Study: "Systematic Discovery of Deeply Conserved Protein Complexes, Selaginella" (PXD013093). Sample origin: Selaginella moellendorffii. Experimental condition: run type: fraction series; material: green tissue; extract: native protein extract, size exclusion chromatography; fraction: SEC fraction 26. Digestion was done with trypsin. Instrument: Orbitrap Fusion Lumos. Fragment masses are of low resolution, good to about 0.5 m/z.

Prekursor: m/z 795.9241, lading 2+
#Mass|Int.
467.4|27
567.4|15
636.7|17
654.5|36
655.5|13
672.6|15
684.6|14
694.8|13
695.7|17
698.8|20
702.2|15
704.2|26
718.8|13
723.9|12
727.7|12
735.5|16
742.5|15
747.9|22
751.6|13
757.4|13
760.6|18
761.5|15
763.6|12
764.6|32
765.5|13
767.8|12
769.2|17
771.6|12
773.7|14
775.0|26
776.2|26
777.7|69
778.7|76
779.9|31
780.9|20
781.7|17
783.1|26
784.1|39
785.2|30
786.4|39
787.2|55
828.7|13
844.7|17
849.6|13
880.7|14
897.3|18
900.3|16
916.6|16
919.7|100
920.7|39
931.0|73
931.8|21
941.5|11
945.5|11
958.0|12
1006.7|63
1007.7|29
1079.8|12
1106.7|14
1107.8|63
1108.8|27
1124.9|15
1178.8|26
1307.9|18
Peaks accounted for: 467.4 [y3], 567.4 [b6-H2O], 654.5 [y11^2 or b7-H2O], 672.6 [b7], 704.2 [y12^2], 751.6 [b8-H2O], 787.2 [prec-H2O^2], 880.7 [b9-H2O], 919.7 [y7], 920.7 [y7 iso1], 1006.7 [y8], 1007.7 [y8 iso1], 1106.7 [b11-H2O], 1107.8 [y9], 1108.8 [y9 iso1], 1124.9 [b11], 1178.8 [y10], 1307.9 [y11]
Assignment: IAVEATSPELIYER [0.99]
Elemental formula: C71H115N17O24
Monoisotopic mass: 1589.8301 Da
Error: +2.2 ppm
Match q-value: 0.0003
Neutral mass: 1589.834 Da